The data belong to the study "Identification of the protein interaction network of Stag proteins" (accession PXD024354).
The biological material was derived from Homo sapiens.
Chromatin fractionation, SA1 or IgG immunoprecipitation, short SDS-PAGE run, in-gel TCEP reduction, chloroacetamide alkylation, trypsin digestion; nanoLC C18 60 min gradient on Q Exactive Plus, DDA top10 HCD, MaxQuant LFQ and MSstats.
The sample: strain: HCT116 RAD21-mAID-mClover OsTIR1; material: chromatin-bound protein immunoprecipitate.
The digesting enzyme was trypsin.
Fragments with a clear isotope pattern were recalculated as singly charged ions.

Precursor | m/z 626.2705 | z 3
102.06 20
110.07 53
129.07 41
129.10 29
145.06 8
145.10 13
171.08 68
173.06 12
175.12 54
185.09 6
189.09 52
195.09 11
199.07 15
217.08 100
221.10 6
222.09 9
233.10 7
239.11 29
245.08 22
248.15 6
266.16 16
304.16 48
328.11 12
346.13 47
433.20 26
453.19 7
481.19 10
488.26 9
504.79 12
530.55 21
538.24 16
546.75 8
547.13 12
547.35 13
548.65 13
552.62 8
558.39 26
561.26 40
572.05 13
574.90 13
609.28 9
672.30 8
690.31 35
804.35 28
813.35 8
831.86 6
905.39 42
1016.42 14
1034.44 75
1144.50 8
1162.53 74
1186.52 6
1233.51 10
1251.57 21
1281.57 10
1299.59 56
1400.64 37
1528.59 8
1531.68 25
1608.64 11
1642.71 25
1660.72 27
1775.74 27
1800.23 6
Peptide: TDEMTHKETNEQEER
Certainty: 99%
Modified residues: none; Mass error: -0.4 ppm; Organism: Homo sapiens; Residues the ladder does not order: none
Explained peaks:
| m/z | ion |
|---|---|
| 102.06 | Imm-E |
| 110.07 | Imm-H |
| 175.12 | y1 |
| 189.09 | a2 |
| 199.07 | b2-H2O |
| 217.08 | b2 |
| 221.10 | int(TH-H2O) |
| 233.10 | int(MT) |
| 239.11 | int(TH) |
| 245.08 | int(DE) |
| 266.16 | int(HK) |
| 304.16 | y2 |
| 328.11 | b3-H2O |
| 346.13 | b3 |
| 433.20 | y3 |
| 561.26 | y4 |
| 672.30 | y5-H2O |
| 690.31 | y5 |
| 804.35 | y6 |
| 905.39 | y7 |
| 1016.42 | y8-H2O |
| 1034.44 | y8 |
| 1162.53 | y9 |
| 1299.59 | y10 |
| 1400.64 | y11 |
| 1531.68 | y12 |
| 1642.71 | y13-H2O |
| 1660.72 | y13 |
| 1775.74 | y14 |